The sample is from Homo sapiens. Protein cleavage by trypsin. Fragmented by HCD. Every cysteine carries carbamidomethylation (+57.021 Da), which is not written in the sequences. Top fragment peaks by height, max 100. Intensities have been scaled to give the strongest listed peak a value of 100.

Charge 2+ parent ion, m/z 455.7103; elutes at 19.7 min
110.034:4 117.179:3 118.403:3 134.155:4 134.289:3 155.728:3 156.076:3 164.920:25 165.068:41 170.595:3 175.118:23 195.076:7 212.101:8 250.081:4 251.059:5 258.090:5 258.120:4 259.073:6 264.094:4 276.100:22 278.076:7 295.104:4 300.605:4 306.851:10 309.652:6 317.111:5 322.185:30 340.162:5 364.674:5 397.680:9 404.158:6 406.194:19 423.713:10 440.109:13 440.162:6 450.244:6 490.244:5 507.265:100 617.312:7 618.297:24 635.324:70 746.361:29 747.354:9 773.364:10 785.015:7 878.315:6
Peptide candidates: {"M[Oxidation]QQGQFR": "99%"}
Modified residues: oxidation on M1; Calculated monoisotopic mass: 909.4127 Da; Precursor error: -7.3 ppm; Intensity explained: 59%; Bonds covered: 5 of 6; Protein: RIB43A-like with coiled-coils protein 1 (RIBC1, Q8N443); Position in protein: 155-161; Taxon: Homo sapiens; Precursor neutral mass: 909.406 Da; Order not shown by the fragments: M1-Q2
What each peak is: y1 = 175.118, b2-CH4SO = 212.101, b2-H2O = 258.090, b2-NH3 = 259.073, b2 = 276.100, y5-NH3^2+ = 309.652, y2 = 322.185, b3-CH4SO = 340.162, b3 = 404.158, precursor-CH4SO^2+ = 423.713, y3 = 450.244, y4 = 507.265, y5-NH3 = 618.297, y5 = 635.324, y6-NH3 = 746.361